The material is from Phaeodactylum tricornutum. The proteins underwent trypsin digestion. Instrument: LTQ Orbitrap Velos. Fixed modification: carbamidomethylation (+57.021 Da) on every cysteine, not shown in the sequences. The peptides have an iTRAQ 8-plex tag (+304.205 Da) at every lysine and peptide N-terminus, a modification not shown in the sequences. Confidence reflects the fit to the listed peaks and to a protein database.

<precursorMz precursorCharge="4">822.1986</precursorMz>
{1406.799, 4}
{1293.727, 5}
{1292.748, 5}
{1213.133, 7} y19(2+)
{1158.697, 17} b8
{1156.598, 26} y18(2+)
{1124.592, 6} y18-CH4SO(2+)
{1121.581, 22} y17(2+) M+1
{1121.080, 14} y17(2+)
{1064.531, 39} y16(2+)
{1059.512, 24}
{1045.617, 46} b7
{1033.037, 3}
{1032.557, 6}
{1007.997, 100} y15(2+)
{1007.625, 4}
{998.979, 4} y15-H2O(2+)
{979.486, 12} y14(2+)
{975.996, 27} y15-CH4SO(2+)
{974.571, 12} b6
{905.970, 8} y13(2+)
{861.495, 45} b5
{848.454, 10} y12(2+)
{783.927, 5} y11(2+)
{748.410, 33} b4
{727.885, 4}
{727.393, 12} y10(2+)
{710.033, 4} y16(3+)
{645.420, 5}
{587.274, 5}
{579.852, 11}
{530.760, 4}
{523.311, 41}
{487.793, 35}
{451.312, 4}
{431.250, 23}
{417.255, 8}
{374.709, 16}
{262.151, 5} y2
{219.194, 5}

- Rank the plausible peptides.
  {"SLQDIIAILGM(ox)DELSEDDKLTVSR": 0.99}

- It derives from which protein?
  ATP synthase subunit beta (atpB, B7FS46), residues 409 to 432.

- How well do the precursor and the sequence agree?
  The calculated m/z comes out at 822.1982, for an error of +0.5 ppm.